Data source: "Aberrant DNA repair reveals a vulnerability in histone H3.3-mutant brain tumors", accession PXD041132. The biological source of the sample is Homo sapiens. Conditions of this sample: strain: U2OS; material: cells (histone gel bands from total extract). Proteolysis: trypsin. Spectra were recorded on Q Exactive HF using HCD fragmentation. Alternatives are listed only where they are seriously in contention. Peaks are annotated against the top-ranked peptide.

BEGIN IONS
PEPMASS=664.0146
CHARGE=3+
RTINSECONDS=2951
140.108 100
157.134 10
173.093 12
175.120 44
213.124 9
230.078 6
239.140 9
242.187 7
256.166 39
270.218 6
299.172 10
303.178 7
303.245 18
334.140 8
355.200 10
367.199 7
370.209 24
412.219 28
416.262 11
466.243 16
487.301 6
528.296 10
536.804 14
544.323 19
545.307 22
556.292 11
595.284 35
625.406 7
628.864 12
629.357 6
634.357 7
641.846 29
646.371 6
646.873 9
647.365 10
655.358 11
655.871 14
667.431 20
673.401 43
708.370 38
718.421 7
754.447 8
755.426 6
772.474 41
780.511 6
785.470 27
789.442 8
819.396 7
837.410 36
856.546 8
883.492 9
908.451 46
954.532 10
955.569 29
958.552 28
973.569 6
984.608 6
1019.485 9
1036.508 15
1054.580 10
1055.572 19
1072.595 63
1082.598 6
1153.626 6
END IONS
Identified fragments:
* 175.120 = y1 +R
* 466.243 = y3 +QY
* 595.284 = y4 +E
* 708.370 = y5 +I
* 837.410 = y6 +E
* 908.451 = y7 +A
* 1036.508 = y8 +Q
* 242.187 = b2 +LK
* 625.406 = b5 +QAK[Propionyl]
* 754.447 = b6 +E
* 883.492 = b7 +E
* 954.532 = b8 +A
* 1082.598 = b9 +Q
* 1153.626 = b10 +A
* 819.396 = y6-H2O
* 1019.485 = y8-NH3
ID: LKQAK[Propionyl]EEAQAEIEQYR
Reliability: good, 90%
Next best: none close
Modifications: propionylation on K5
Calculated monoisotopic mass: 1989.0167 Da
Precursor mass error: +2.6 ppm
Backbone bonds with an ion: 11 of 15
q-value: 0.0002
Protein: V-type proton ATPase subunit G 1 (ATP6V1G1, O75348)
Organism: Homo sapiens
Observed mass: 1989.022 Da
Order not shown by the fragments: L1-K2, Q3-K5, Q14-Y15